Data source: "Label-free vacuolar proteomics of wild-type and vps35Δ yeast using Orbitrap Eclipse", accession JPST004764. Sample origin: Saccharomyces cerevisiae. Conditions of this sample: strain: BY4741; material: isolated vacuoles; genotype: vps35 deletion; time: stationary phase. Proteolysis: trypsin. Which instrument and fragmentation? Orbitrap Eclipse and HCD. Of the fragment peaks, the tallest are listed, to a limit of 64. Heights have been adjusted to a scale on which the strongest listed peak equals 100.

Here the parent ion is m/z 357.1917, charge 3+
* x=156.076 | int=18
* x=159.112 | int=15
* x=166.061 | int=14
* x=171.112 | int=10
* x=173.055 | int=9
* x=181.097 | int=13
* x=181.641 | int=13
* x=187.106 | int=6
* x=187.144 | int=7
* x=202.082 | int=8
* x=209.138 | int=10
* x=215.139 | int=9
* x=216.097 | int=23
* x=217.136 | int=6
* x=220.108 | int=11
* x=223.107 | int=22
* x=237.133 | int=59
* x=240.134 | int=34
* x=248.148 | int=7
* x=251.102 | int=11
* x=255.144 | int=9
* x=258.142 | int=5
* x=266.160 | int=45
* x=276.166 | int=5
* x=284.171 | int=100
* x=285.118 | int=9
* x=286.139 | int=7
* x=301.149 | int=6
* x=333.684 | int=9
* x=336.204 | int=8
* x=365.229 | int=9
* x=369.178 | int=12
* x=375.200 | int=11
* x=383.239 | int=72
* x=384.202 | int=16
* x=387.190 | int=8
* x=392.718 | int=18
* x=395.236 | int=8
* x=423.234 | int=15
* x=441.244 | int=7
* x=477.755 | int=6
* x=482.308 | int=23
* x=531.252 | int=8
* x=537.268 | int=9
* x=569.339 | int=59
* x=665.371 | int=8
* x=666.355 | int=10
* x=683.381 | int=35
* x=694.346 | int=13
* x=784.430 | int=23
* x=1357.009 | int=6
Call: DGLTNSVVHK 0.99
Protein's organism: Saccharomyces cerevisiae
Precursor neutral mass: 1068.553 Da
Stretches of unproven order: D1-G2, H9-K10
Peak assignments: 284.171: y2; 383.239: y3; 482.308: y4; 569.339: y5; 683.381: y6; 784.430: y7; 392.718: y7++; 173.055: b2; 286.139: b3; 387.190: b4; 266.160: y2-H2O; 365.229: y3-H2O; 276.166: y5-H2O++; 665.371: y6-H2O; 666.355: y6-NH3; 333.684: y6-NH3++; 384.202: y7-NH3++; 369.178: b4-H2O; 258.142: a3; 159.112: int SV-CO; 171.112: int GL; 187.106: int SV; 187.144: int LT-CO; 202.082: int NS; 209.138: int VH-CO; 215.139: int LT; 216.097: int TN; 237.133: int VH; 301.149: int NSV; 336.204: int VVH; 423.234: int SVVH